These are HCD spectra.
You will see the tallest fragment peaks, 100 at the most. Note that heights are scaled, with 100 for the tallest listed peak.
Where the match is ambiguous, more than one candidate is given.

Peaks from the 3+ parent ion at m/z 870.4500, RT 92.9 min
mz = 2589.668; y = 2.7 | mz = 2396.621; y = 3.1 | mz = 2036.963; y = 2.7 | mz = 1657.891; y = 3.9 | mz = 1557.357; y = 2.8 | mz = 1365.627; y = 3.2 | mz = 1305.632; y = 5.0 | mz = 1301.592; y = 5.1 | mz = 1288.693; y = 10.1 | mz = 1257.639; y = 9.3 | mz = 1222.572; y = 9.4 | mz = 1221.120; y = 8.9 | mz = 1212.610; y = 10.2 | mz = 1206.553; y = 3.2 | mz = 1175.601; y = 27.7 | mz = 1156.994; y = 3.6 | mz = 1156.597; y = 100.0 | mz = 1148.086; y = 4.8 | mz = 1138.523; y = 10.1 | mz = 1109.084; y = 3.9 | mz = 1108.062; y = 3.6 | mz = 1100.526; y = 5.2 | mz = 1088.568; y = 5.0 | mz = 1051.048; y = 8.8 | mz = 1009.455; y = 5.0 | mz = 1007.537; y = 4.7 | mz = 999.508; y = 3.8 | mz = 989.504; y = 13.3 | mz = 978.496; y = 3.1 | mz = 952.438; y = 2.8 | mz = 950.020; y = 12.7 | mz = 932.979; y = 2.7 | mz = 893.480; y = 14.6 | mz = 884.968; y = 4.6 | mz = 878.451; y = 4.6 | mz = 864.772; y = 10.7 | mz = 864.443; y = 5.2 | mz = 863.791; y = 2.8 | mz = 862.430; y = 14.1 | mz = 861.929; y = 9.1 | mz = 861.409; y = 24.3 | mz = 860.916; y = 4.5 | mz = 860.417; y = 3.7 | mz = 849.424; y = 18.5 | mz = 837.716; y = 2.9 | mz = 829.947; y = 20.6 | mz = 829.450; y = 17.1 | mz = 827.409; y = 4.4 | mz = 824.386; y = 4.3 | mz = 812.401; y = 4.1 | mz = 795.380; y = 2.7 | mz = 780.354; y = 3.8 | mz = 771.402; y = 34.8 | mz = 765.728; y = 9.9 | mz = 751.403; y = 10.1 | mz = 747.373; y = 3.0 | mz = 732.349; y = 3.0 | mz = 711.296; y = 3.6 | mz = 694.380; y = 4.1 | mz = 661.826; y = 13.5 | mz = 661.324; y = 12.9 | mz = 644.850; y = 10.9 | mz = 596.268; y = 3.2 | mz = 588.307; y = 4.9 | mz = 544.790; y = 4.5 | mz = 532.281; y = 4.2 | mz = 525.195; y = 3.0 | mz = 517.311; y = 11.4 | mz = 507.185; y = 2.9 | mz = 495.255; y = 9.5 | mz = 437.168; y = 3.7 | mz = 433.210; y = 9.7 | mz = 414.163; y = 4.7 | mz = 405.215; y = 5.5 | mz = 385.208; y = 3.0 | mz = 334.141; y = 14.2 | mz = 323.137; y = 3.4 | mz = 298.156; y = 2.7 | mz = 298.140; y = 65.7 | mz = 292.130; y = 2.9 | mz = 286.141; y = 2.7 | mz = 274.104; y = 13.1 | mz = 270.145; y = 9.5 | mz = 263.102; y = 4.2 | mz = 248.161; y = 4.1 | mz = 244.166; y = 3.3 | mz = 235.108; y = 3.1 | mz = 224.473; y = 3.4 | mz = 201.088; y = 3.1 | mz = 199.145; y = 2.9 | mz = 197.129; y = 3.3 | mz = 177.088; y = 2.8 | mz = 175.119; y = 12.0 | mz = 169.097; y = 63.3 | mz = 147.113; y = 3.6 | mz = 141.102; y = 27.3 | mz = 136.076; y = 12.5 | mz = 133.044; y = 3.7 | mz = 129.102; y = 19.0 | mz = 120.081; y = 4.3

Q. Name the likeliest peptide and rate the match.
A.
  PAEPNSDLQGVNVISVKDNDSLAAR | 0.90

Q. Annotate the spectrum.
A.
a2 141.102
b2 169.097
y1 175.119
internal AE 201.088
a3 270.145
b3 298.140
internal PNSD 414.163
y9++ 495.255
y5 517.311
y10++ 544.790
y11++ 588.307
b6 596.268
y12++ 644.850
y13++ 694.380
b7 711.296
y14++ 751.403
y22+++ 771.402
b8 824.386
y16++ 829.450
y16++ isotope 829.947
y8 861.409
p-H2O+++ 864.443
p-NH3+++ 864.772
y17-NH3++ 884.968
y17++ 893.480
y18++ 950.020
b9 952.438
y9 989.504
y19++ 1007.537
b10 1009.455
y20++ 1051.048
y10 1088.568
y21++ 1108.062
y22-NH3++ 1148.086
y22++ 1156.597
y11 1175.601
y23-NH3++ 1212.610
y23++ 1221.120
b12 1222.572
y12 1288.693
y16 1657.891